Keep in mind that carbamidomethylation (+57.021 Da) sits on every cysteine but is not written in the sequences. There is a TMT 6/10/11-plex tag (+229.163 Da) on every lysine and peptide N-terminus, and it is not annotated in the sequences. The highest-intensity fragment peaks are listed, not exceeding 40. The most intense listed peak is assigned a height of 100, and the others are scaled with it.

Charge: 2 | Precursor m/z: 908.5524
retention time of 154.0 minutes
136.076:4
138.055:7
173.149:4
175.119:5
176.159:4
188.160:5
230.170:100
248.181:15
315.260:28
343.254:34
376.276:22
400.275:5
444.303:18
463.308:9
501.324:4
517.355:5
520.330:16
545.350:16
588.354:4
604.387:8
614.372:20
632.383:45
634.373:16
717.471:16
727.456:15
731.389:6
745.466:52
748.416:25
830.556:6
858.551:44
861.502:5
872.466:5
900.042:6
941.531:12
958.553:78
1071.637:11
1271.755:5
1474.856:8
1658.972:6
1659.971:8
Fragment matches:
ion	m/z
y(1)	376.276
y(2)	463.308
y(3)	520.330
y(4)	634.373
y(5)	748.416
y(6)	861.502
y(7)	958.553
y(8)	1071.637
y(10)	1271.755
b(1)	343.254
b(2)	444.303
b(3)	545.350
b(4)	632.383
b(5)	745.466
b(6)	858.551
y(5)-NH3	731.389
y(7)-NH3	941.531
b(4)-H2O	614.372
b(5)-H2O	727.456
a(1)	315.260
a(3)	517.355
a(4)	604.387
a(5)	717.471
a(6)	830.556
p-NH3++	900.042
cleaved tag	230.170
Leading candidate: ITTSLLPINNGSK, probability 0.99
Mods: only the fixed ones; Calculated mass: 1815.0871 Da; Error: +1.7 ppm; Bonds covered: 12 of 12; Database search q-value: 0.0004; Organism: Homo sapiens; Order not fixed by the main ion series: none

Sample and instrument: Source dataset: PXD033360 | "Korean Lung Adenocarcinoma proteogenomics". The sample derives from Homo sapiens. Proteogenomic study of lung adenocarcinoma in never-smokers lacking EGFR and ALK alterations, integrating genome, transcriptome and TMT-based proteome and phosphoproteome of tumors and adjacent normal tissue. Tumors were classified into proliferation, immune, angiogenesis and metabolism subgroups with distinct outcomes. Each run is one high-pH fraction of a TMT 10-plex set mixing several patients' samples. Recorded for this sample: material: lung tissue; clinical group: never-smoker lung adenocarcinoma without EGFR or ALK alteration; extract: tryptic peptides, high-pH reversed-phase fraction, global proteome; fraction: 2. Cleavage enzyme: trypsin. Data were collected with HCD fragmentation on Q Exactive.